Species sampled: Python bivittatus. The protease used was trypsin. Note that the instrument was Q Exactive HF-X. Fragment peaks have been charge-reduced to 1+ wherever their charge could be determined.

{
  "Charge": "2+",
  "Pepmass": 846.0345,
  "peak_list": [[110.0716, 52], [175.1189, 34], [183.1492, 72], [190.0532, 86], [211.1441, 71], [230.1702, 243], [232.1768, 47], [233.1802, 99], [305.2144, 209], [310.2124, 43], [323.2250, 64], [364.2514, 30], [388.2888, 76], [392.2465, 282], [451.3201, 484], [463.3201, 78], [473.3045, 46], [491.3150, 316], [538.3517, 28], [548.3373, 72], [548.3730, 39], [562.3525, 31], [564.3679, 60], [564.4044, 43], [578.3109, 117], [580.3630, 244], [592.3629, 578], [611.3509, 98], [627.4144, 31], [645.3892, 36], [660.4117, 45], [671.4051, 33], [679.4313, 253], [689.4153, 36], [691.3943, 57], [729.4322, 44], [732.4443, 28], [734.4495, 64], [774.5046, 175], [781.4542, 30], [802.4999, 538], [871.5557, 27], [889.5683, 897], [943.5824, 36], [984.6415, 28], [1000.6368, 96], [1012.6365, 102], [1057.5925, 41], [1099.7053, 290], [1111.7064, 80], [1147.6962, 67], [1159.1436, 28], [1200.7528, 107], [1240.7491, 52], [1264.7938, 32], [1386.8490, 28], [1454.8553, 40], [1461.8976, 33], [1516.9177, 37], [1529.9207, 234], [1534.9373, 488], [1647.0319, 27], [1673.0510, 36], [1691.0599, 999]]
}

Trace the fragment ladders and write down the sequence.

The precursor at m/z 846.0345, charge 2+, has a neutral mass of 1690.054 Da.

For the y series, read from the C-terminus and start from water plus a proton (19.018):
y1 451.3201: +432.3023 = K(+304.21)
y2 580.3630: +129.0429 = E
y3 679.4313: +99.0683 = V
y5 889.5683: +210.1370 = a gap (could be L/I + P, in either order)
y7 1099.7053: +210.1370 = a gap (could be L/I + P, in either order)
y8 1200.7528: +101.0475 = T
Subtracting the last y ion from MH+: 490.31 = a gap (could be S + V, after taking off the terminal +304.21, in either order)

b ions read from the N-terminal end; the starting point is a proton (1.007):
b1 392.2465: +391.2392 = S with the terminal +304.21
b2 491.3150: +99.0685 = V
b3 592.3629: +101.0479 = T
b4 689.4153: +97.0524 = P
b5 802.4999: +113.0846 = L/I
b7 1012.6365: +210.1366 = a gap (could be L/I + P, in either order)
b8 1111.7064: +99.0699 = V
b9 1240.7491: +129.0427 = E
Beyond the last b ion, up to the whole peptide (MH+, less water): 432.30 = K(+304.21)

Together the steps give (tmtpro)-SVTPL[210.1366 Da]VEK(tmtpro), with each open stretch written as its mass. Each L may be isoleucine.

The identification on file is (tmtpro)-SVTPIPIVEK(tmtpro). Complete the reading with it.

PI accounts for the 210.1366 gap (calc. 210.137).
Peptide mass: 1690.053 Da (calculated).

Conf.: near certain
Peak labels: 183.15 = internal-PI-CO; 211.14 = internal-PI; 305.21 = tag ion; 310.21 = internal-PIV; 364.25 = a1; 392.25 = b1; 451.32 = y1; 463.32 = a2; 473.30 = b2-H2O; 491.32 = b2; 562.35 = y2-H2O; 564.37 = a3; 580.36 = y2; 592.36 = b3; 671.41 = b4-H2O; 679.43 = y3; 689.42 = b4; 774.50 = y4-H2O; 802.50 = b5; 871.56 = y5-H2O; 889.57 = y5; 984.64 = y6-H2O; 1012.64 = b7; 1099.71 = y7; 1111.71 = b8; 1200.75 = y8; 1240.75 = b9; 1691.06 = precursor